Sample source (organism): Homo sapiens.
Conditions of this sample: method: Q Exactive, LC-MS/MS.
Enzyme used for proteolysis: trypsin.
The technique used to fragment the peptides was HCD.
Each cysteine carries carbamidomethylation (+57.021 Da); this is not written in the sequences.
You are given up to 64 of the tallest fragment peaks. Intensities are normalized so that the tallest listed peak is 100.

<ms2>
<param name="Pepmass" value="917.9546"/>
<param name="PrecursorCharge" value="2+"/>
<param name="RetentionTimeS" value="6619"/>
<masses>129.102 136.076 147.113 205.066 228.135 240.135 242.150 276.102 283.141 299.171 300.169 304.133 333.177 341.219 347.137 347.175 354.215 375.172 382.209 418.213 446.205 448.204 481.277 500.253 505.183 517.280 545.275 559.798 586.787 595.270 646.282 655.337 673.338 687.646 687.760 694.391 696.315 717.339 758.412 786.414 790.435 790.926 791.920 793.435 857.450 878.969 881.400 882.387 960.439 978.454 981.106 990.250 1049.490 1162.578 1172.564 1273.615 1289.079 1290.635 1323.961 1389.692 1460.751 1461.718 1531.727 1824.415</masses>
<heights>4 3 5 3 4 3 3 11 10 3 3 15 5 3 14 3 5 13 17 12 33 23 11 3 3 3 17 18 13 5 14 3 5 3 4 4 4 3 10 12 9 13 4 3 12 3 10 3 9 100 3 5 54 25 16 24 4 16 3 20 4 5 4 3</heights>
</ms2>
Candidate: VGM(+15.99)AAVQLAPGQTFDGEK
Probability: 0.99
Calculated mass: 1833.8931 Da
Cleavages seen: 13 of 17
Residues whose order the peaks leave open: V1-M3, G11-Q12, G16-E17
Assigned peaks:
- y1, 147.113
- y3, 333.177
- y4, 448.204
- y5, 595.270
- y6, 696.315
- y8, 881.400
- y9, 978.454
- y10, 1049.490
- y11, 1162.578
- y12, 1290.635
- y13, 1389.692
- y14, 1460.751
- b3, 304.133
- b4, 375.172
- b5, 446.205
- b6, 545.275
- b7, 673.338
- b8, 786.414
- b9, 857.450
- y9-H2O, 960.439
- y12-NH3, 1273.615
- b3-CH4SO, 240.135
- b5-CH4SO, 382.209
- b6-CH4SO, 481.277
- a2, 129.102
- a4, 347.175
- a5, 418.213
- a6, 517.280
- GM(+15.99) internal, 205.066
- VQ internal, 228.135
- QL internal, 242.150
- GM(+15.99)A internal, 276.102
- PGQ internal, 283.141
- AVQ internal, 299.171
- VQL internal, 341.219
- GM(+15.99)AA internal, 347.137
- PGQTFD internal, 646.282